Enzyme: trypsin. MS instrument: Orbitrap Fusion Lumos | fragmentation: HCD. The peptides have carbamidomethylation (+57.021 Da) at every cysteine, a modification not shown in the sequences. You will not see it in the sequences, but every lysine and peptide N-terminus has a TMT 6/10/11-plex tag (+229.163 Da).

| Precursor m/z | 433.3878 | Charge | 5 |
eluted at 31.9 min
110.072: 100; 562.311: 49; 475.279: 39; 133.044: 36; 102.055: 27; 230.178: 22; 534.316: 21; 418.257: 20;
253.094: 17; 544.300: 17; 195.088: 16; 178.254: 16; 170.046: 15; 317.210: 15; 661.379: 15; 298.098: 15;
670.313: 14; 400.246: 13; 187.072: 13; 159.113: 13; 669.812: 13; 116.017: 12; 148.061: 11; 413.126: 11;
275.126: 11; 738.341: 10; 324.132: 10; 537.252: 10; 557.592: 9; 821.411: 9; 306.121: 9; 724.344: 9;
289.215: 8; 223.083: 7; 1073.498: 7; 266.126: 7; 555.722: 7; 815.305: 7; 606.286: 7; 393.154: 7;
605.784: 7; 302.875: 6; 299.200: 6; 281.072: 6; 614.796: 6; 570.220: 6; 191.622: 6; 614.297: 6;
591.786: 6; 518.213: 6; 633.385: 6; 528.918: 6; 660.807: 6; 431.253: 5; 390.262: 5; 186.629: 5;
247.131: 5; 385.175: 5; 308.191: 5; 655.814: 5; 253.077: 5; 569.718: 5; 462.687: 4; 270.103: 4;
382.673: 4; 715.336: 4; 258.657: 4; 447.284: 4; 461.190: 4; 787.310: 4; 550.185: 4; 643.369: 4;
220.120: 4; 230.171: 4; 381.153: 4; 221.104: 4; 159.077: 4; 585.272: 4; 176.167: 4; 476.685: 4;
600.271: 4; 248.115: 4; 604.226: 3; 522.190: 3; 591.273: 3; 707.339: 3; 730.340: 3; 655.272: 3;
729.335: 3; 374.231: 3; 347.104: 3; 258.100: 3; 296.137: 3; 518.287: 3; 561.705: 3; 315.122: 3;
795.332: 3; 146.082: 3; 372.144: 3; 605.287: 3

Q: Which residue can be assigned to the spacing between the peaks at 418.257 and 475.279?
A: Between the peaks lies a gap of 57.022, matching glycine (G), for which the residue mass is 57.021.

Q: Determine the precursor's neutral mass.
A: 2161.903 Da, which is the difference m/z − 1.00728 multiplied by 5.

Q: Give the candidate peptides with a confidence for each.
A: STGSVCHDHQHHGECGE (99%)

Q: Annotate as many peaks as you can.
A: 102.06 (Imm-E) | 110.07 (Imm-H) | 133.04 (Imm-C(cam)) | 148.06 (y1) | 187.07 (y2-H2O) | 230.17 (intact tag) | 289.22 (a1) | 306.12 (HGE-H2O internal) | 317.21 (b1) | 324.13 (HGE internal) | 347.10 (y3-H2O) | 381.15 (DHQ internal) | 390.26 (a2) | 400.25 (b2-H2O) | 413.13 (CHD internal) | 418.26 (b2) | 447.28 (a3) | 461.19 (HHGE internal) | 475.28 (b3) | 518.21 (HDHQ internal) | 534.32 (a4) | 537.25 (b8++) | 544.30 (b4-H2O) | 550.19 (CHDH internal) | 562.31 (b4) | 600.27 (b14+++) | 605.78 (b9++) | 606.29 (b9++ isotope) | 633.39 (a5) | 643.37 (b5-H2O) | 660.81 (b10-H2O++) | 661.38 (b5) | 669.81 (b10++) | 670.31 (b10++ isotope) | 729.34 (b11-H2O++) | 738.34 (b11++) | 821.41 (b6) | 1073.50 (b8)

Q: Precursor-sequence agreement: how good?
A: Against the calculated m/z of 433.3844, the error is +7.8 ppm.

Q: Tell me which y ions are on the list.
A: y1.